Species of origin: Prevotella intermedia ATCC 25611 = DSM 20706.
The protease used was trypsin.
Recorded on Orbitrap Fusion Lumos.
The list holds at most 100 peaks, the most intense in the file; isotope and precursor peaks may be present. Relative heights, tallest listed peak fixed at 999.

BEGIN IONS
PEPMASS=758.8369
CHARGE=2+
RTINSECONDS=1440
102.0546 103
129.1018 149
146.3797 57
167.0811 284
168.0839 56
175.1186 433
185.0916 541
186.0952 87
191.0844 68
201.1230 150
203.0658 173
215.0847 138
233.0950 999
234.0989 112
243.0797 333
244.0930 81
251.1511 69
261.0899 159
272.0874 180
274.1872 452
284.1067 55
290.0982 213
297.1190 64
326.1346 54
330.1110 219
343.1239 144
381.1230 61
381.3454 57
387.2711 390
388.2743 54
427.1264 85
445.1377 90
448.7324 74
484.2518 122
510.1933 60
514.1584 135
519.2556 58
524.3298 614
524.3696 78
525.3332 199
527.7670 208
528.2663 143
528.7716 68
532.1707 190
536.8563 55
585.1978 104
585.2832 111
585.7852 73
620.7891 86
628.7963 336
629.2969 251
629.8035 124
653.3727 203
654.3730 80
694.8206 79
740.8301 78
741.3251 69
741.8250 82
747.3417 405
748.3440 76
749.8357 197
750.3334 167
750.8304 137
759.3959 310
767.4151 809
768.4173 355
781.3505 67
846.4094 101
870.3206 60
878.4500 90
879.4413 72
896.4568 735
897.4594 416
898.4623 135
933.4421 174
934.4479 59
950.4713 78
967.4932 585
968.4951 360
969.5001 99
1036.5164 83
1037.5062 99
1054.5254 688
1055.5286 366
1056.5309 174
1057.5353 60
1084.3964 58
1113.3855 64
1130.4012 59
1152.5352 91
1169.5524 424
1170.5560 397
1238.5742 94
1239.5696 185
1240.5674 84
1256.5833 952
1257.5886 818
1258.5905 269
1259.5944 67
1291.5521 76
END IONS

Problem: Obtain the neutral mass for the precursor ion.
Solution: 1515.659 Da. Working: subtract the proton mass 1.00728 from the m/z, then multiply by 2.

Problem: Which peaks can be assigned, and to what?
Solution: 102.05 [a1] | 175.12 [y1] | 203.07 [SD internal] | 233.10 [a2] | 234.10 [a2 M+1] | 243.08 [b2-H2O] | 244.09 [EN internal] | 251.15 [HI internal] | 261.09 [b2] | 272.09 [SDS-H2O internal] | 274.19 [y2] | 290.10 [SDS internal] | 330.11 [b3-H2O] | 387.27 [y3] | 388.27 [y3 M+1] | 445.14 [b4-H2O] | 448.73 [y7^2] | 484.25 [y8^2] | 510.19 [ENEH internal] | 519.26 [y9-NH3^2] | 524.33 [y4] | 525.33 [y4 M+1] | 527.77 [y9^2] | 528.27 [y9^2 M+1] | 528.77 [y9^2 M+2] | 532.17 [b5-H2O] | 585.28 [y10^2] | 585.79 [y10^2 M+1] | 628.80 [y11^2] | 629.30 [y11^2 M+1] | 629.80 [y11^2 M+2] | 653.37 [y5] | 654.37 [y5 M+1] | 749.84 [precursor-H2O^2] | 750.33 [precursor-H2O^2 M+1] | 750.83 [precursor-H2O^2 M+2] | 767.42 [y6] | 768.42 [y6 M+1] | 878.45 [y7-H2O] | 896.46 [y7] | 897.46 [y7 M+1] | 898.46 [y7 M+2] | 950.47 [y8-NH3] | 967.49 [y8] | 968.50 [y8 M+1] | 969.50 [y8 M+2] | 1036.52 [y9-H2O] | 1037.51 [y9-NH3] | 1054.53 [y9] | 1055.53 [y9 M+1] | 1056.53 [y9 M+2] | 1057.54 [y9 M+3] | 1113.39 [b10-NH3] | 1130.40 [b10] | 1152.54 [y10-NH3] | 1169.55 [y10] | 1170.56 [y10 M+1] | 1238.57 [y11-H2O] | 1239.57 [y11-NH3] | 1240.57 [y11-NH3 M+1] | 1256.58 [y11] | 1257.59 [y11 M+1] | 1258.59 [y11 M+2] | 1259.59 [y11 M+3]

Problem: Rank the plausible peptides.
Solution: EMSDSAENEHIVR (0.99)

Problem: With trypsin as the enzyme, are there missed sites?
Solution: There are none.

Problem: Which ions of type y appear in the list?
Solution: y1, y2, y3, y4, y5, y6, y7, y8, y9, y10 and y11.

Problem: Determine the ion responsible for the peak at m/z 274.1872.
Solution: m/z 274.1872 is due to y2, that is, the last 2 residues (VR), charge 1+.

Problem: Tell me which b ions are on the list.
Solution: b2 and b10.